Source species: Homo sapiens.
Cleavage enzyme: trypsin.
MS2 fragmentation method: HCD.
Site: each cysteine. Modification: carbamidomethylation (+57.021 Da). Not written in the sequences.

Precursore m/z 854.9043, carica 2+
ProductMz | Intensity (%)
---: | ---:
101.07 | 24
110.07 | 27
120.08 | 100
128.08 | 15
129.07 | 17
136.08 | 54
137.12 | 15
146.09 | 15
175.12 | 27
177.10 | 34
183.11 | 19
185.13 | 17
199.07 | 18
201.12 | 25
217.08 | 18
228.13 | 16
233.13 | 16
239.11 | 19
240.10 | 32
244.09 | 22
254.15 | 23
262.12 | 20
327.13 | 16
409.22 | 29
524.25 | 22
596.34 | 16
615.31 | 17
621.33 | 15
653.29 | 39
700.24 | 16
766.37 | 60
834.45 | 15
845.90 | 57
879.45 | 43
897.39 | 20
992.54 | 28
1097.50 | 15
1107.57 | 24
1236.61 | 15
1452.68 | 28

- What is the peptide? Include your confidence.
  QQSEEDLLLQ(deam)DFSR [secure, 99%]

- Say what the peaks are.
  - y1, 175.12
- y3, 409.22
- y4, 524.25
- y5, 653.29
- y6, 766.37
- y7, 879.45
- y8, 992.54
- y9, 1107.57
- y10, 1236.61
- y12, 1452.68
- b2-H2O, 239.11
- b2-NH3, 240.10
- b3-NH3, 327.13
- b6-NH3, 700.24
- a1, 101.07
- precursor-H2O^2, 845.90
- internal-SE-H2O, 199.07
- internal-SE, 217.08
- immonium F, 120.08

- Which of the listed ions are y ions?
  y1, y3, y4, y5, y6, y7, y8, y9, y10 and y12.

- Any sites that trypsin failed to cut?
  The peptide contains none.

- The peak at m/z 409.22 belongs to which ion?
  m/z 409.22: y3, the last 3 residues (FSR), charge 1+.

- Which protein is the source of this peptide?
  Translocon-associated protein subunit gamma (SSR3, Q9UNL2), residues 9 to 22.